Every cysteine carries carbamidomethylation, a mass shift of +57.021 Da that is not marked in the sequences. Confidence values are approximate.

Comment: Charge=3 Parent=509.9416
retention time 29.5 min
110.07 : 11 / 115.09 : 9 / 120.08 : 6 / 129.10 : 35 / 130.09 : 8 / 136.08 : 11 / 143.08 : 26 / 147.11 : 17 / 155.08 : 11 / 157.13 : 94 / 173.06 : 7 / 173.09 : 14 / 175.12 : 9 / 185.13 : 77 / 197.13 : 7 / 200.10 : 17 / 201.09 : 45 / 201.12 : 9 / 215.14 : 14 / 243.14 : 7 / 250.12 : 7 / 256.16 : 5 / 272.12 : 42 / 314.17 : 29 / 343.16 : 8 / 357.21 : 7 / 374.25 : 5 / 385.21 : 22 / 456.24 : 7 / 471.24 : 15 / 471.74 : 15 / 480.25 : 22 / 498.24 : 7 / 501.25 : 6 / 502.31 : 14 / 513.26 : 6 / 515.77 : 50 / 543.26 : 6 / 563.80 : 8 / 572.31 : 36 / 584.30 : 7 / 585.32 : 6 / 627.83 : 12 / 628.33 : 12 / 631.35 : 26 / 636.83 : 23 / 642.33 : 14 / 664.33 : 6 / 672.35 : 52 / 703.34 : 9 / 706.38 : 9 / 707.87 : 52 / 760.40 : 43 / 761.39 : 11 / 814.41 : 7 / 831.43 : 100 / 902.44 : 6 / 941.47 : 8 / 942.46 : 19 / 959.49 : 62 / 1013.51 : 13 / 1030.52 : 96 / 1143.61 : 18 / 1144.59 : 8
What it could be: {"IAAEIAQAEEQARK": "99%"}
Chemical formula: C64H110N20O23 | Monoisotopic mass: 1526.8053 Da | Precursor error: -1.5 ppm | Bond coverage: 12 of 13 | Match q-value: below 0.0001 | Neutral mass: 1526.803 Da | Stretches of unproven order: A12-R13
Marked peaks: 147.11 (y1), 374.25 (y3), 502.31 (y4), 631.35 (y5), 760.40 (y6), 831.43 (y7), 959.49 (y8), 480.25 (y8++), 1030.52 (y9), 515.77 (y9++), 1143.61 (y10), 572.31 (y10++), 636.83 (y11++), 672.35 (y12++), 707.87 (y13++), 185.13 (b2), 256.16 (b3), 385.21 (b4), 129.10 (y1-H2O), 130.09 (y1-NH3), 814.41 (y7-NH3), 941.47 (y8-H2O), 942.46 (y8-NH3), 471.24 (y8-H2O++), 471.74 (y8-NH3++), 1013.51 (y9-NH3), 563.80 (y10-NH3++), 627.83 (y11-H2O++), 157.13 (a2), 115.09 (internal-AA-CO), 143.08 (internal-AA), 173.09 (internal-AE-CO), 200.10 (internal-AQ), 201.09 (internal-AE), 215.14 (internal-EI-CO), 243.14 (internal-EI), 272.12 (internal-AAE), 314.17 (internal-AEI), 628.33 (y11-H2O++ isotope)

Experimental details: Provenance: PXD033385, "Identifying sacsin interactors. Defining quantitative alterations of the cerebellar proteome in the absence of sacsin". Species listed for the study: Homo sapiens and Mus musculus. Sample details: strain: C57BL/6; material: cerebellum; genotype: Sacs knockout; extract: whole tissue lysate (8 M urea); method: Orbitrap Exploris 480. Peptides were produced with trypsin as the protease. Tandem mass spectra were obtained by HCD.